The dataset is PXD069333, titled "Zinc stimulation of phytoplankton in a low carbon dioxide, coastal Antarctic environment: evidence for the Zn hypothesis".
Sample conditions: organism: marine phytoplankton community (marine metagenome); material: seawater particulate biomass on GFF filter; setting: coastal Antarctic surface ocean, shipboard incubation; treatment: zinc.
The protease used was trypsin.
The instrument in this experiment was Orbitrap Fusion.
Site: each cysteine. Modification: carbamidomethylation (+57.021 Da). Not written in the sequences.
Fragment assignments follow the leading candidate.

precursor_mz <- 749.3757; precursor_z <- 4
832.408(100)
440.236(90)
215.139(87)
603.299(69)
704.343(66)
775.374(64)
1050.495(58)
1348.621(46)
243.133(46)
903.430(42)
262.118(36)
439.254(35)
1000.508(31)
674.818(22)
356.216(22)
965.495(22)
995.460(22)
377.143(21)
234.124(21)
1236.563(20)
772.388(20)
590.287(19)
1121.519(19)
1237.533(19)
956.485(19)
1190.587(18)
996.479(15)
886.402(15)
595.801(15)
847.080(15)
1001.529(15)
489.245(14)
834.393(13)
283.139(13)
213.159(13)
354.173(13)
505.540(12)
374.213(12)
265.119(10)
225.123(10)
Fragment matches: y(4) = 440.236; y(5) +Y = 603.299; y(6) +T = 704.343; y(7) +A = 775.374; y(8) +G = 832.408; y(9) +Y = 995.460; y(13) = 1348.621; y(13)++ = 674.818; b(2) +EL = 243.133; b(3) +L = 356.216; b(18)++ = 1000.508; b(2)-H2O = 225.123; b(4)-H2O = 439.254; b(8)-H2O = 956.485; a(2) = 215.139; internal PAN = 283.139; internal PANA = 354.173
Proposed peptides:
- ELLTPEQYNKPHPVPANAYGATYGAHR: 90%
Formula: C135H200N38O40; Monoisotopic mass: 2993.4784 Da; Backbone bonds with an ion: 9 of 26; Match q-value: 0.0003